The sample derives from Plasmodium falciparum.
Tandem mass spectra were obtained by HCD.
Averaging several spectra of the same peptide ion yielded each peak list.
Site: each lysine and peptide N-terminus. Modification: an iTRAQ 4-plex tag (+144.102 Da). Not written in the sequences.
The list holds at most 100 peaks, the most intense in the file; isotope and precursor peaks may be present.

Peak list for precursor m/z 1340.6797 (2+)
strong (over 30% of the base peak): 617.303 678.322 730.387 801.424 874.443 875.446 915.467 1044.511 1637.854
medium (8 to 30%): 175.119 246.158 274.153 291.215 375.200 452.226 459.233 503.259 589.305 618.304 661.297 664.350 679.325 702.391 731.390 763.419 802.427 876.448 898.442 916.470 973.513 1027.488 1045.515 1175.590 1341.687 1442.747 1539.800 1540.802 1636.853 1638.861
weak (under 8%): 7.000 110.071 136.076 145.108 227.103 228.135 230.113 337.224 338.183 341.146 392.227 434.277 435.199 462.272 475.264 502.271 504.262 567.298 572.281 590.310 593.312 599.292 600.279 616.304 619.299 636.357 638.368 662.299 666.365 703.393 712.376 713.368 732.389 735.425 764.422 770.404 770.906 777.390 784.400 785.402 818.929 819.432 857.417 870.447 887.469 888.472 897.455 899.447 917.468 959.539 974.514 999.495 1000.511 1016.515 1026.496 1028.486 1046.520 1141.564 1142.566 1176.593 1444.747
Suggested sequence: ETQNLANEPPPGIAMVPVPENYR 0.45 or ETQNLANEPPPGIMAVPVPENYR 0.30
Ions assigned under the best match: 175.12: y1; 338.18: y2; 452.23: y3; 678.32: y5; 777.39: y6; 874.44: y7; 973.51: y8; 1175.59: y10; 1442.75: y13; 1539.80: y14; 770.40: y14++; 1636.85: y15; 818.93: y15++; 274.15: b1; 375.20: b2; 503.26: b3; 617.30: b4; 730.39: b5; 801.42: b6; 915.47: b7; 1044.51: b8; 1141.56: b9; 435.20: y3-NH3; 661.30: y5-NH3; 857.42: y7-NH3; 664.35: y12-H2O++; 599.29: b4-H2O; 600.28: b4-NH3; 712.38: b5-H2O; 784.40: b6-NH3; 897.46: b7-H2O; 898.44: b7-NH3; 1026.50: b8-H2O; 1027.49: b8-NH3; 246.16: a1; 475.26: a3; 589.31: a4; 702.39: a5; 887.47: a7; 1016.52: a8; 227.10: internal EP; 228.14: internal NL; 230.11: internal TQ; 341.15: internal NEP; 462.27: internal PPPGI; 567.30: internal PPGIAM; 136.08: Imm-Y; 145.11: intact tag; 504.26: b3 iso1; 590.31: a4 iso1; 618.30: b4 iso1; 619.30: b4 iso2; 662.30: y5-NH3 iso1; 679.33: y5 iso1; 703.39: a5 iso1; 713.37: b5-H2O iso1; 731.39: b5 iso1; 732.39: b5 iso2; 770.91: y14++ iso1; 785.40: b6-NH3 iso1; 802.43: b6 iso1; 819.43: y15++ iso1; 875.45: y7 iso1; 876.45: y7 iso2; 888.47: a7 iso1; 899.45: b7-NH3 iso1; 916.47: b7 iso1; 917.47: b7 iso2; 974.51: y8 iso1; 1028.49: b8-NH3 iso1; 1045.52: b8 iso1; 1046.52: b8 iso2; 1142.57: b9 iso1; 1176.59: y10 iso1; 1540.80: y14 iso1; 1637.85: y15 iso1; 1638.86: y15 iso2